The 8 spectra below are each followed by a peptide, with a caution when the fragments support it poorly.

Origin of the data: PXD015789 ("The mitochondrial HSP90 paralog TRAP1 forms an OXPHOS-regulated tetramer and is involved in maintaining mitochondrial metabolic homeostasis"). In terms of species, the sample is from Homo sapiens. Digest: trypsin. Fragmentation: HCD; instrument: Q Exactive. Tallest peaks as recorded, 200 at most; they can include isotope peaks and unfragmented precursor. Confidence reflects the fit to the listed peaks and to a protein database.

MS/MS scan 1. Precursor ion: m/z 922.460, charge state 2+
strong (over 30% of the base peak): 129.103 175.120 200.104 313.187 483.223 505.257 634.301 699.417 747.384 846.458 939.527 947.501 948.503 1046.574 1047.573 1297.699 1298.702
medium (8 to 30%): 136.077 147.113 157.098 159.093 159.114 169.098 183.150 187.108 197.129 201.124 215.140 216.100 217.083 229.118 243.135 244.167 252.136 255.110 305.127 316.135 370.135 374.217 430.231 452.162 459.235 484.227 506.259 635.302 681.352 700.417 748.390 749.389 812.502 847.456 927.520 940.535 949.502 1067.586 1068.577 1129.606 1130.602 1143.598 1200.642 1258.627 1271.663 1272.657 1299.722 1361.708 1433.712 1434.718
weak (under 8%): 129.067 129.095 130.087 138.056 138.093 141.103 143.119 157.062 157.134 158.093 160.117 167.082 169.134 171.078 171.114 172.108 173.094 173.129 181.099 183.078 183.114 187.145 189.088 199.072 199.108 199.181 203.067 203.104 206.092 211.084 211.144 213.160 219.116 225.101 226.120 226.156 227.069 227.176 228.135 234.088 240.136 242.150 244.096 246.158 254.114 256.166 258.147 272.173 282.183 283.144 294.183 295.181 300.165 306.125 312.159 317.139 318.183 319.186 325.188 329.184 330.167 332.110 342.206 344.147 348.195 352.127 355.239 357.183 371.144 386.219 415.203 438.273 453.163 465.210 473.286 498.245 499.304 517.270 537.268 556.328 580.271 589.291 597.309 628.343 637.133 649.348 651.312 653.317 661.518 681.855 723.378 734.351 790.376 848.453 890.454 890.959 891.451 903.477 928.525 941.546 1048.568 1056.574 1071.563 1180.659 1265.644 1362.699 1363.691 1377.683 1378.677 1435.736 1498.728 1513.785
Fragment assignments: 158.09 is y_1-NH3; 175.12 is y_1; 200.10 is GAA internal; 201.12 is a_2; 229.12 is b_2; 246.16 is y_2; 300.17 is y_3-NH3; 312.16 is b_3-H2O; 316.14 is PAM[Oxidation] internal; 317.14 is PAM[Oxidation] internal isotope; 330.17 is b_3; 342.21 is VLE internal; 352.13 is DTH[Oxidation]-H2O internal; 370.14 is DTH[Oxidation] internal; 374.22 is y_4; 415.20 is PAM[Oxidation]V internal; 465.21 is b_4-H2O; 483.22 is b_4; 484.23 is b_4 isotope; 505.26 is y_5; 506.26 is y_5 isotope; 580.27 is b_5; 597.31 is y_11^2+; 634.30 is y_6; 635.30 is y_6 isotope; 651.31 is b_6; 681.35 is y_13^2+; 681.86 is y_13^2+ isotope; 734.35 is b_7-CH4SO; 747.38 is y_7; 748.39 is y_7 isotope; 749.39 is y_7 2nd isotope; 846.46 is y_8; 847.46 is y_8 isotope; 848.45 is y_8 2nd isotope; 947.50 is y_9; 948.50 is y_9 isotope; 949.50 is y_9 2nd isotope; 1046.57 is y_10; 1047.57 is y_10 isotope; 1048.57 is y_10 2nd isotope; 1129.61 is y_11-CH4SO; 1130.60 is y_11-CH4SO isotope; 1200.64 is y_12-CH4SO; 1297.70 is y_13-CH4SO; 1298.70 is y_13-CH4SO isotope; 1361.71 is y_13; 1362.70 is y_13 isotope; 1363.69 is y_13 2nd isotope
Top candidate: LDTH[Oxidation]PAM[Oxidation]VTVLEMGAAR, moderate

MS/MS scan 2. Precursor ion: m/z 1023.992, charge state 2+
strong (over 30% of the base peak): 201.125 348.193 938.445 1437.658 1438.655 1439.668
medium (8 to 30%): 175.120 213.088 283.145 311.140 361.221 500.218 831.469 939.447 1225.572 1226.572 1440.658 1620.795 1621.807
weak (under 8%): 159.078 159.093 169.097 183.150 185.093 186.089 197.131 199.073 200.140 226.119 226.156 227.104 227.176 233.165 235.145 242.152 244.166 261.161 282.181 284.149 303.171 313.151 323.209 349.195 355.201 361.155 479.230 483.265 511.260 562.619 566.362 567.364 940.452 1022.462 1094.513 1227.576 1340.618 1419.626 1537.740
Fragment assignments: 175.12 is y_1; 185.09 is PS internal; 197.13 is VP internal; 201.13 is b_2; 213.09 is PD internal; 233.17 is IF-CO internal; 261.16 is IF internal; 283.15 is FY-CO internal; 284.15 is FY-CO internal isotope; 311.14 is FY internal; 348.19 is b_3; 349.20 is b_3 isotope; 361.22 is y_3; 483.27 is a_4; 500.22 is PDMK[Formyl] internal; 511.26 is b_4; 938.45 is y_8; 939.45 is y_8 isotope; 940.45 is y_8 2nd isotope; 1225.57 is y_10; 1226.57 is y_10 isotope; 1227.58 is y_10 2nd isotope; 1340.62 is y_11; 1437.66 is y_12; 1438.66 is y_12 isotope; 1439.67 is y_12 2nd isotope
Top candidate: SIFYVPDMK[Formyl]PSMFDVSR, high
Residues the ladder does not order: S1-I2, M8-K9, P10-D14, V15-S16

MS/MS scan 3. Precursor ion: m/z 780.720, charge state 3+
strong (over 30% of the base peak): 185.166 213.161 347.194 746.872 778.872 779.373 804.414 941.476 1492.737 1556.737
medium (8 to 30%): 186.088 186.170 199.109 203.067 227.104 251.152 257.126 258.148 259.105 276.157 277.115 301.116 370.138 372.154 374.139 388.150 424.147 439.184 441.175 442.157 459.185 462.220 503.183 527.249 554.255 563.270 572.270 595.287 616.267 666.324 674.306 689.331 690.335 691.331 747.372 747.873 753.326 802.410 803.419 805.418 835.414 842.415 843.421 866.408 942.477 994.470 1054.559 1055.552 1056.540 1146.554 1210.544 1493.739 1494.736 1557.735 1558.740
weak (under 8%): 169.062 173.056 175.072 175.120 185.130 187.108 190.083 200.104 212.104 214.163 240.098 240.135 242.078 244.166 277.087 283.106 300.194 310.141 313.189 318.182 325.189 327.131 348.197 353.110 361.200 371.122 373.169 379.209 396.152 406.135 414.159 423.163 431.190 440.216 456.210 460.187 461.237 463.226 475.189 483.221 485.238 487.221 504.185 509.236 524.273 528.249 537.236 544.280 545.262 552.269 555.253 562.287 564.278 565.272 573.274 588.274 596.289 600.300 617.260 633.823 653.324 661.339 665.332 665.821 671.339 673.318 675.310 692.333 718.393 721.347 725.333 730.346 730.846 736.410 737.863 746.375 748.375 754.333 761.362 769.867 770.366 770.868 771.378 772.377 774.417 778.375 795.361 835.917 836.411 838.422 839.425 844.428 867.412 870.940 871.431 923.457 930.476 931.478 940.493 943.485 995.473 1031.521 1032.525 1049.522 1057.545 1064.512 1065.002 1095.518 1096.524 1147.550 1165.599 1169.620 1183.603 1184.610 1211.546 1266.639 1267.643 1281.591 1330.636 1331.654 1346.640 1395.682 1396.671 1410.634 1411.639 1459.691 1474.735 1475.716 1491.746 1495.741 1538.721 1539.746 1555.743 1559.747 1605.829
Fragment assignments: 185.17 is a_2; 186.17 is a_2 isotope; 213.16 is b_2; 214.16 is b_2 isotope; 257.13 is GQA internal; 258.15 is y_2-H2O; 276.16 is y_2; 300.19 is b_3; 301.12 is DGQ internal; 313.19 is QAL internal; 347.19 is y_3; 348.20 is y_3 isotope; 372.15 is DGQA internal; 374.14 is PEM[Oxidation] internal; 379.21 is HLQ internal; 388.15 is SDGQ internal; 462.22 is y_4; 463.23 is y_4 isotope; 503.18 is PEM[Oxidation]E internal; 504.19 is PEM[Oxidation]E internal isotope; 545.26 is y_5-H2O; 563.27 is y_5; 564.28 is y_5 isotope; 600.30 is b_6; 616.27 is PEM[Oxidation]EI internal; 633.82 is y_11-CH4SO^2+; 653.32 is b_7-H2O; 665.82 is y_11^2+; 666.32 is y_11^2+ isotope; 671.34 is b_7; 673.32 is y_6-H2O; 674.31 is y_6-NH3; 675.31 is y_6-NH3 isotope; 691.33 is y_6; 692.33 is y_6 isotope; 721.35 is y_12-H2O^2+; 730.35 is y_12^2+; 730.85 is y_12^2+ isotope; 746.87 is y_13-CH4SO^2+; 747.37 is y_13-CH4SO^2+ isotope; 747.87 is y_13-CH4SO^2+ 2nd isotope; 748.38 is y_13-CH4SO^2+ 3rd isotope; 753.33 is PEM[Oxidation]EIH internal; 754.33 is PEM[Oxidation]EIH internal isotope; 769.87 is y_13-H2O^2+; 770.37 is y_13-H2O^2+ isotope; 770.87 is y_13-H2O^2+ 2nd isotope; 778.87 is y_13^2+; 779.37 is y_13^2+ isotope; 803.42 is y_14-CH4SO^2+; 804.41 is y_7; 805.42 is y_7 isotope; 835.41 is y_14^2+; 835.92 is y_14^2+ isotope; 870.94 is y_15^2+; 923.46 is y_8-H2O; 941.48 is y_8; 942.48 is y_8 isotope; 943.49 is y_8 2nd isotope; 1054.56 is y_9; 1064.51 is y_19^2+; 1165.60 is y_10-H2O; 1183.60 is y_10; 1184.61 is y_10 isotope; 1266.64 is y_11-CH4SO; 1267.64 is y_11-CH4SO isotope; 1330.64 is y_11; 1395.68 is y_12-CH4SO; 1459.69 is y_12; 1492.74 is y_13-CH4SO; 1493.74 is y_13-CH4SO isotope; 1494.74 is y_13-CH4SO 2nd isotope; 1495.74 is y_13-CH4SO 3rd isotope; 1538.72 is y_13-H2O; 1556.74 is y_13; 1557.74 is y_13 isotope; 1558.74 is y_13 2nd isotope; 1559.75 is y_13 3rd isotope; 1605.83 is y_14-CH4SO
Top candidate: LVSDGQALPEM[Oxidation]EIHLQTN[Deamidated]AEK, very high
Residues the ladder does not order: L1-V2, D4-Q6, E20-K21

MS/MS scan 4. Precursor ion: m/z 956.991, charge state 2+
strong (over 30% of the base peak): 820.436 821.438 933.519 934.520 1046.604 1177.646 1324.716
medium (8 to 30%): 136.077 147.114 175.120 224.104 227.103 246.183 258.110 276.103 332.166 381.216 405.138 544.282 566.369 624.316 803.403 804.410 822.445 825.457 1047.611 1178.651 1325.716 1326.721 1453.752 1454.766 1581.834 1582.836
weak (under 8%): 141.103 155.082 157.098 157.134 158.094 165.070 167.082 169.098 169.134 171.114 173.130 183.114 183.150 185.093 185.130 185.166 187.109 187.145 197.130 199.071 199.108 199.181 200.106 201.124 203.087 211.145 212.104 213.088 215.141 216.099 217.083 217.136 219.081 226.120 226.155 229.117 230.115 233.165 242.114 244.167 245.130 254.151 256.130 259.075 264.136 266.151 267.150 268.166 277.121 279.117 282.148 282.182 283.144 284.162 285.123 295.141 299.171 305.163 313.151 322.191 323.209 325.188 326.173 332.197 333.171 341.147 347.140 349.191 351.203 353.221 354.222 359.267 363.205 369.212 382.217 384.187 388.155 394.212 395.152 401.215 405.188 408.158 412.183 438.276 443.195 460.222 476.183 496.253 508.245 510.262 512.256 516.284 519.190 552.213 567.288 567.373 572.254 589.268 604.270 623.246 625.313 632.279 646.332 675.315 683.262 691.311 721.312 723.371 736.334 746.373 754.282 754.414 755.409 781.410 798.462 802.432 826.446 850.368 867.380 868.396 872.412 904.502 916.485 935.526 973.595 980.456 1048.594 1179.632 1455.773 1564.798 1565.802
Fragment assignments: 147.11 is y_1; 157.10 is VG internal; 157.13 is a_2; 169.13 is PV-CO internal; 183.15 is LP-CO internal; 185.13 is b_2; 197.13 is PV internal; 211.15 is LP internal; 219.08 is AM[Oxidation] internal; 230.12 is QE-CO internal; 254.15 is PVG internal; 258.11 is QE internal; 268.17 is b_3-CH4SO; 276.10 is M[Oxidation]Q internal; 277.12 is EF internal; 279.12 is FM internal; 325.19 is PVGA internal; 332.17 is b_3; 333.17 is b_3 isotope; 347.14 is AM[Oxidation]Q internal; 363.21 is y_3-H2O; 381.22 is y_3; 382.22 is y_3 isotope; 443.20 is b_4-NH3; 460.22 is b_4; 476.18 is AM[Oxidation]QE internal; 496.25 is y_4; 552.21 is M[Oxidation]QEF internal; 567.29 is y_5; 572.25 is b_5-NH3; 589.27 is b_5; 723.37 is y_7; 736.33 is b_6; 803.40 is y_8-NH3; 804.41 is y_8-NH3 isotope; 820.44 is y_8; 821.44 is y_8 isotope; 822.45 is y_8 2nd isotope; 850.37 is b_7-NH3; 867.38 is b_7; 916.49 is y_9-NH3; 933.52 is y_9; 934.52 is y_9 isotope; 935.53 is y_9 2nd isotope; 980.46 is b_8; 1046.60 is y_10; 1047.61 is y_10 isotope; 1177.65 is y_11; 1178.65 is y_11 isotope; 1324.72 is y_12; 1325.72 is y_12 isotope; 1326.72 is y_12 2nd isotope; 1453.75 is y_13; 1454.77 is y_13 isotope; 1455.77 is y_13 2nd isotope; 1564.80 is y_14-NH3; 1565.80 is y_14-NH3 isotope; 1581.83 is y_14; 1582.84 is y_14 isotope
Top candidate: LAM[Oxidation]QEFMILPVGAS[Formyl]SFK, high
Residues the ladder does not order: L1-A2, V11-G12, S15-F16

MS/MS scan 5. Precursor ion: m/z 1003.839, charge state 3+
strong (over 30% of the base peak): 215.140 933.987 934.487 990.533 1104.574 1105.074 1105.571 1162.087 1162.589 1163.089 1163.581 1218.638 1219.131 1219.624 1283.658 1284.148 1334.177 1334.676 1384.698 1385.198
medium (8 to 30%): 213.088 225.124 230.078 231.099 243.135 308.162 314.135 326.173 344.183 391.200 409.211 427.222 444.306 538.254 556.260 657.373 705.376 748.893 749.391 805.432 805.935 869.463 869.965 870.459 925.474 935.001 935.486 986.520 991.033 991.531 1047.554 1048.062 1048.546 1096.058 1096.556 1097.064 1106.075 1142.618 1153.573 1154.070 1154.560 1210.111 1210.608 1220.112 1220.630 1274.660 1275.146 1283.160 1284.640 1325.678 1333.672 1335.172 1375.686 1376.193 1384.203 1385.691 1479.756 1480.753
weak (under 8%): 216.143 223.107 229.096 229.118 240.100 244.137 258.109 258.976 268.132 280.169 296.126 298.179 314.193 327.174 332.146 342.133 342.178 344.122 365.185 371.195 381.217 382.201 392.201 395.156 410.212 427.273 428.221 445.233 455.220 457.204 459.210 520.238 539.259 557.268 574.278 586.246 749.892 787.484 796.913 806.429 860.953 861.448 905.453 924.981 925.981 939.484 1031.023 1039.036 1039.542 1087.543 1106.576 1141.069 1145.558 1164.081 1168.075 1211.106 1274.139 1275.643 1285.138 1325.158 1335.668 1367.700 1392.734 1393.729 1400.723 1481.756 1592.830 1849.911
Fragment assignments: 213.09 is TE-H2O internal; 215.14 is a_2; 216.14 is a_2 isotope; 225.12 is b_2-H2O; 229.10 is NN internal; 229.12 is ID internal; 230.08 is DN internal; 231.10 is TE internal; 240.10 is EQ-H2O internal; 243.14 is b_2; 244.14 is b_2 isotope; 258.11 is EQ internal; 314.14 is TTE-H2O internal; 314.19 is y_2-NH3; 326.17 is b_3-H2O; 327.17 is b_3-H2O isotope; 332.15 is TTE internal; 342.18 is NNI internal; 344.12 is DNN internal; 344.18 is b_3; 371.20 is IEQ internal; 427.22 is b_4-H2O; 427.27 is y_3-NH3; 428.22 is b_4-H2O isotope; 444.31 is y_3; 445.23 is b_4; 457.20 is IDNN internal; 459.21 is TEID internal; 556.26 is b_5-H2O; 557.27 is b_5-H2O isotope; 574.28 is b_5; 657.37 is y_5-NH3; 705.38 is y_11^2+; 748.89 is y_12^2+; 749.39 is y_12^2+ isotope; 749.89 is y_12^2+ 2nd isotope; 787.48 is y_6; 796.91 is y_13-NH3^2+; 805.43 is y_13^2+; 805.94 is y_13^2+ isotope; 860.95 is y_14-NH3^2+; 861.45 is y_14-NH3^2+ isotope; 869.46 is y_14^2+; 869.97 is y_14^2+ isotope; 870.46 is y_14^2+ 2nd isotope; 924.98 is y_15-H2O^2+; 925.47 is y_15-NH3^2+; 925.98 is y_15-NH3^2+ isotope; 933.99 is y_15^2+; 934.49 is y_15^2+ isotope; 986.52 is y_8-NH3; 990.53 is y_16^2+; 991.03 is y_16^2+ isotope; 991.53 is y_16^2+ 2nd isotope; 1039.04 is y_17-NH3^2+; 1039.54 is y_17-NH3^2+ isotope; 1047.55 is y_17^2+; 1048.06 is y_17^2+ isotope; 1096.06 is y_18-NH3^2+; 1096.56 is y_18-NH3^2+ isotope; 1097.06 is y_18-NH3^2+ 2nd isotope; 1104.57 is y_18^2+; 1105.07 is y_18^2+ isotope; 1105.57 is y_18^2+ 2nd isotope; 1106.08 is y_18^2+ 3rd isotope; 1142.62 is y_9-NH3; 1153.57 is y_19-NH3^2+; 1154.07 is y_19-NH3^2+ isotope; 1162.09 is y_19^2+; 1162.59 is y_19^2+ isotope; 1163.09 is y_19^2+ 2nd isotope; 1163.58 is y_19^2+ 3rd isotope; 1210.11 is y_20-NH3^2+; 1210.61 is y_20-NH3^2+ isotope; 1211.11 is y_20-NH3^2+ 2nd isotope; 1218.64 is y_20^2+; 1219.13 is y_20^2+ isotope; 1219.62 is y_20^2+ 2nd isotope; 1274.14 is y_21-H2O^2+; 1283.16 is y_21^2+; 1283.66 is y_21^2+ isotope; 1325.16 is y_22-NH3^2+; 1333.67 is y_22^2+; 1334.18 is y_22^2+ isotope; 1334.68 is y_22^2+ 2nd isotope; 1335.17 is y_22^2+ 3rd isotope; 1375.69 is y_23-NH3^2+; 1376.19 is y_23-NH3^2+ isotope; 1384.20 is y_23^2+; 1384.70 is y_23^2+ isotope; 1385.20 is y_23^2+ 2nd isotope; 1385.69 is y_23^2+ 3rd isotope; 1392.73 is y_11-NH3; 1393.73 is y_11-NH3 isotope; 1479.76 is y_12-NH3; 1480.75 is y_12-NH3 isotope; 1481.76 is y_12-NH3 2nd isotope; 1592.83 is y_13-NH3; 1849.91 is y_15-NH3
Top candidate: ELTTEIDNNIEQISSYK[Formyl]SEITELRR, high
Residues the ladder does not order: E1-L2, S15-E19, I20-E22, L23-R25

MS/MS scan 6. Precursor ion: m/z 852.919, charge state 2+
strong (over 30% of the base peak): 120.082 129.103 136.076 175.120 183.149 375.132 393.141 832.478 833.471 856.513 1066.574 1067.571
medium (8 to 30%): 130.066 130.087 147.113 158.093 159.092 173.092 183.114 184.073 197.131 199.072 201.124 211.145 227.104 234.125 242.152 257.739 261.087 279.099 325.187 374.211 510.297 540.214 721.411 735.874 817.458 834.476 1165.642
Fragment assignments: 120.08 is immonium F; 136.08 is immonium Y; 158.09 is y_1-NH3; 175.12 is y_1; 183.15 is PL-CO internal; 211.15 is PL internal; 261.09 is b_2-H2O; 279.10 is b_2; 374.21 is PLY internal; 375.13 is b_3-H2O; 393.14 is b_3; 540.21 is b_4; 832.48 is y_7; 1066.57 is y_9; 1067.57 is y_9 isotope; 1165.64 is y_10
Top candidate: [Formyl]-YSNFVSFPLYLNGR, very low

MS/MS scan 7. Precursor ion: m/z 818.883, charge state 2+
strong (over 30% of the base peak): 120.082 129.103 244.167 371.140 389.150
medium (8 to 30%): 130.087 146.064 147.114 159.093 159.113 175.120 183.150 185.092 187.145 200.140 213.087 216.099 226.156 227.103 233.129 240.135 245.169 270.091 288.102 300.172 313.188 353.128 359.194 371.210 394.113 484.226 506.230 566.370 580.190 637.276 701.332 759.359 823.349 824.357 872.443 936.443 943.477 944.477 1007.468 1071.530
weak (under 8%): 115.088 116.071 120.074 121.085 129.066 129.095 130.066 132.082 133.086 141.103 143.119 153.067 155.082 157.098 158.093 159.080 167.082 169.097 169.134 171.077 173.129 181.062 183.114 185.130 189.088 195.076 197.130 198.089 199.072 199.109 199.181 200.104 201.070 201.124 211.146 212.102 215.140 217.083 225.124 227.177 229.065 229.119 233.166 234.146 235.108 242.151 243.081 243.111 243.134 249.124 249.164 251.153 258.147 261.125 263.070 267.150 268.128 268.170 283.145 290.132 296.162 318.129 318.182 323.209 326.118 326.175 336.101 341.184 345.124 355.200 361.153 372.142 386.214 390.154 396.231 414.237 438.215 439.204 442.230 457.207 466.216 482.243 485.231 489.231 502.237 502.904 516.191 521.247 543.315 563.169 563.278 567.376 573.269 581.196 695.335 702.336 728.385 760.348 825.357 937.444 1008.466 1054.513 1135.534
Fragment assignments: 129.10 is y_1-H2O; 130.09 is y_1-NH3; 146.06 is a_1; 147.11 is y_1; 159.09 is immonium W; 185.09 is DP-CO internal; 185.13 is AI internal; 187.15 is TL-CO internal; 197.13 is TL-H2O internal; 198.09 is NT-H2O internal; 200.10 is QA internal; 213.09 is DP internal; 215.14 is TL internal; 216.10 is NT internal; 226.16 is y_2-H2O; 242.15 is LQ internal; 244.17 is y_2; 245.17 is y_2 isotope; 263.07 is M[Oxidation]D internal; 270.09 is b_2-H2O; 288.10 is b_2; 290.13 is WM-CO internal; 300.17 is IW internal; 313.19 is LQA internal; 318.13 is WM internal; 341.18 is y_3-H2O; 359.19 is y_3; 361.15 is a_3; 371.14 is b_3-H2O; 371.21 is AIW internal; 372.14 is b_3-H2O isotope; 389.15 is b_3; 390.15 is b_3 isotope; 394.11 is MM[Oxidation]D internal; 414.24 is TLQA internal; 442.23 is y_4-CH4SO; 484.23 is b_4-H2O; 485.23 is b_4-H2O isotope; 502.24 is b_4; 506.23 is y_4; 573.27 is y_5-CH4SO; 580.19 is WMM[Oxidation]D internal; 581.20 is WMM[Oxidation]D internal isotope; 637.28 is y_5; 701.33 is b_6; 702.34 is b_6 isotope; 759.36 is y_6-CH4SO; 823.35 is y_6; 824.36 is y_6 isotope; 825.36 is y_6 2nd isotope; 872.44 is y_7-CH4SO; 936.44 is y_7; 937.44 is y_7 isotope; 943.48 is y_8-CH4SO; 944.48 is y_8-CH4SO isotope; 1007.47 is y_8; 1008.47 is y_8 isotope; 1071.53 is y_9-CH4SO; 1135.53 is y_9
Top candidate: [Acetyl]-MNTLQAIWMM[Oxidation]DPK, high
Residues the ladder does not order: M1-N2

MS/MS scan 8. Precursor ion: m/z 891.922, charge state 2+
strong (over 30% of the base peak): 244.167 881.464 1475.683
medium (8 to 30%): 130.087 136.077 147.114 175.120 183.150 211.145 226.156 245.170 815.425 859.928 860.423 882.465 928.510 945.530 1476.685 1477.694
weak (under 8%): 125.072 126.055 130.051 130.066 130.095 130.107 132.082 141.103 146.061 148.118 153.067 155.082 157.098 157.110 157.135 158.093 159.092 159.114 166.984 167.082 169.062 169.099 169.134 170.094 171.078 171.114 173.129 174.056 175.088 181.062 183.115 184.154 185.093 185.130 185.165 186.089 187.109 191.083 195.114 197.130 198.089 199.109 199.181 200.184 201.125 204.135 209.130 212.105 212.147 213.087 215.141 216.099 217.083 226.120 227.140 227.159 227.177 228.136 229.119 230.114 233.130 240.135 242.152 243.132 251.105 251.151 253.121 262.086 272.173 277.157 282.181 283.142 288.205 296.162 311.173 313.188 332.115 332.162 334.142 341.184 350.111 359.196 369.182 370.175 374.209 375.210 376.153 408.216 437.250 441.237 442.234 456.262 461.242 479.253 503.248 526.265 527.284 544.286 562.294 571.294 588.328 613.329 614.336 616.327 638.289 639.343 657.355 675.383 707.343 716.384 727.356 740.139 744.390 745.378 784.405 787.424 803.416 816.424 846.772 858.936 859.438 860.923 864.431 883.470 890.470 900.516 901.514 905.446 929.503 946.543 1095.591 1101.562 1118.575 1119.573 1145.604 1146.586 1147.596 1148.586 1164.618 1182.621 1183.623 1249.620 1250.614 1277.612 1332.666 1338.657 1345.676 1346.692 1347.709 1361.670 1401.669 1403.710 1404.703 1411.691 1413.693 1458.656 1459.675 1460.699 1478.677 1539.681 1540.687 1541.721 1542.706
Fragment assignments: 130.09 is y_1-NH3; 147.11 is y_1; 148.12 is y_1 isotope; 159.09 is immonium W; 226.16 is y_2-H2O; 227.14 is y_2-NH3; 227.16 is y_2-H2O isotope; 244.17 is y_2; 245.17 is y_2 isotope; 313.19 is LQA internal; 341.18 is y_3-H2O; 359.20 is y_3; 408.22 is b_7^2+; 442.23 is y_4-CH4SO; 503.25 is b_4; 616.33 is b_5; 727.36 is b_6-NH3; 744.39 is b_6; 787.42 is a_7; 815.43 is b_7; 816.42 is b_7 isotope; 859.93 is prec-CH4SO^2+; 860.42 is prec-CH4SO^2+ isotope; 860.92 is prec-CH4SO^2+ 2nd isotope; 900.52 is a_8; 901.51 is a_8 isotope; 928.51 is b_8; 1146.59 is b_9; 1147.60 is b_9 isotope; 1249.62 is a_10; 1250.61 is a_10 isotope; 1277.61 is b_10; 1475.68 is b_12-CH4SO; 1476.69 is b_12-CH4SO isotope; 1477.69 is b_12-CH4SO 2nd isotope; 1478.68 is y_12-NH3; 1539.68 is b_12; 1540.69 is b_12 isotope
Top candidate: RMNTLQAIW[Dioxidation]MM[Oxidation]DPK, moderate; RMNTLQAIW[Dioxidation]M[Oxidation]MDPK, very low